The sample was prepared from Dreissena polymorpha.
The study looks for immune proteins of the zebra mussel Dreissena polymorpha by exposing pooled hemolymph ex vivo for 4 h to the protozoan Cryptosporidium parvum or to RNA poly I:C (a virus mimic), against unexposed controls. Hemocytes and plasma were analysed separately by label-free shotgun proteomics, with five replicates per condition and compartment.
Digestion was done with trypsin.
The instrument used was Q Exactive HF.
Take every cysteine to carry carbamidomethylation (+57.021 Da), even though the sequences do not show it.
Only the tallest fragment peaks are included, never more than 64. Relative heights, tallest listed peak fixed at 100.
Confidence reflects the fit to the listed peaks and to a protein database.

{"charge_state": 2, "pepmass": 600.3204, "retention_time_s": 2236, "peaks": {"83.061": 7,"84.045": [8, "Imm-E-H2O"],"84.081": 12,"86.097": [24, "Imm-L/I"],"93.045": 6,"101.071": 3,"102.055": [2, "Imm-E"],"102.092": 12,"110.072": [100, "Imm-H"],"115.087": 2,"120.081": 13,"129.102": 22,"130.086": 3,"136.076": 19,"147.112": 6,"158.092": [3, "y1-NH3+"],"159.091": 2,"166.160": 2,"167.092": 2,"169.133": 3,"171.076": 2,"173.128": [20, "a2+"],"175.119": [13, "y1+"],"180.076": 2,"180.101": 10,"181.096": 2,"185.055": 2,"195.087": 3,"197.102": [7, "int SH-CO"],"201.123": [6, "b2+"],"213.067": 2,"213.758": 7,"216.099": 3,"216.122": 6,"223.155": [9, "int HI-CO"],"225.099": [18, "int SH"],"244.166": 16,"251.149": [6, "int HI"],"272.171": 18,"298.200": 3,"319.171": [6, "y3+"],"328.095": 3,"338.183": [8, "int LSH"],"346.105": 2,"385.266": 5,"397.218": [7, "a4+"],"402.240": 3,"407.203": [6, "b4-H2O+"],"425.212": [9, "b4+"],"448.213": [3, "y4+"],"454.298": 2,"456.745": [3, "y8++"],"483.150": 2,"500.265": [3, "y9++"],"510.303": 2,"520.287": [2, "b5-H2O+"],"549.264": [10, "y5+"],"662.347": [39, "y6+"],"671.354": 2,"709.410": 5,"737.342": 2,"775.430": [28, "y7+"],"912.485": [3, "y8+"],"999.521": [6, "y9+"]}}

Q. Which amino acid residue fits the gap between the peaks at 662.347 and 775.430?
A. Measured gap 113.083 versus residue mass 113.084: a match to leucine or isoleucine (L/I).

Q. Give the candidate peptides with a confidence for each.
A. SLSHILTESGR [high]

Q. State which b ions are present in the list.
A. b2 and b4.

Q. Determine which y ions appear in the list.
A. y1, y3, y4, y5, y6, y7, y8 and y9.

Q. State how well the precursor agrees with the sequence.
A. We calculate m/z 600.3226, so the error is -3.6 ppm.

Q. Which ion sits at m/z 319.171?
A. The annotation at m/z 319.171 is y3+, which stands for the last 3 residues (SGR), charge 1+.